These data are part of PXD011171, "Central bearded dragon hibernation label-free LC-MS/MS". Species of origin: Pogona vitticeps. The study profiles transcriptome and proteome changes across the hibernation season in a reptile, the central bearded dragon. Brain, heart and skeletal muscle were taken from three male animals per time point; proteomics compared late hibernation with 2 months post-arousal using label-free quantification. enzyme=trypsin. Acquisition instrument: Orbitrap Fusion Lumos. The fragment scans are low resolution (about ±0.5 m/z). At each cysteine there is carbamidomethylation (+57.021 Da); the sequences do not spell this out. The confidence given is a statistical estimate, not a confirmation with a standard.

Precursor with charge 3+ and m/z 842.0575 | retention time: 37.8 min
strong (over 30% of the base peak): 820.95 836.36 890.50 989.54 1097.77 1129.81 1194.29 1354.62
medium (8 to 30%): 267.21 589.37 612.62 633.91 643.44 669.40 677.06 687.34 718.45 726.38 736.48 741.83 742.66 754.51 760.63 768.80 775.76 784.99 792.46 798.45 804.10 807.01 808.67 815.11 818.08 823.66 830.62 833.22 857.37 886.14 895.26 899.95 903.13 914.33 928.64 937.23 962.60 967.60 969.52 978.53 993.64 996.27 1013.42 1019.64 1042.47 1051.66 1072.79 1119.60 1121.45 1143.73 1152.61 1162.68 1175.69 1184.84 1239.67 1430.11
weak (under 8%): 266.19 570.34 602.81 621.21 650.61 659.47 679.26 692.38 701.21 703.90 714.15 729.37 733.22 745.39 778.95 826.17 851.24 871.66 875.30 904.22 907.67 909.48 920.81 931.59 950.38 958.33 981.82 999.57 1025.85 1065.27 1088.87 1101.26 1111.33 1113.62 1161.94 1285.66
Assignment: HQ[+0.9840]GVM[+15.9949]VGMGQKDSYVGDEAQSKR
Confidence: strong, 90%
Calculated mass: 2523.1482 Da; Precursor error: +1.0 ppm; Backbone bonds with an ion: 18 of 22; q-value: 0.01
Annotation:
- 589.37: y5
- 718.45: y6
- 890.50: y8
- 989.54: y9
- 1152.61: y10
- 1239.67: y11
- 1354.62: y12
- 741.83: y13^2
- 899.95: y16^2
- 928.64: y17^2
- 1051.66: y19^2
- 1101.26: y20^2
- 1129.81: y21^2
- 1194.29: y22^2
- 267.21: b2
- 570.34: b5
- 669.40: b6
- 726.38: b7
- 857.37: b8
- 914.33: b9
- 1042.47: b10
- 1285.66: b12
- 643.44: b12^2
- 818.08: b15^2
- 1175.69: b22^2
- 836.36: p-H2O^3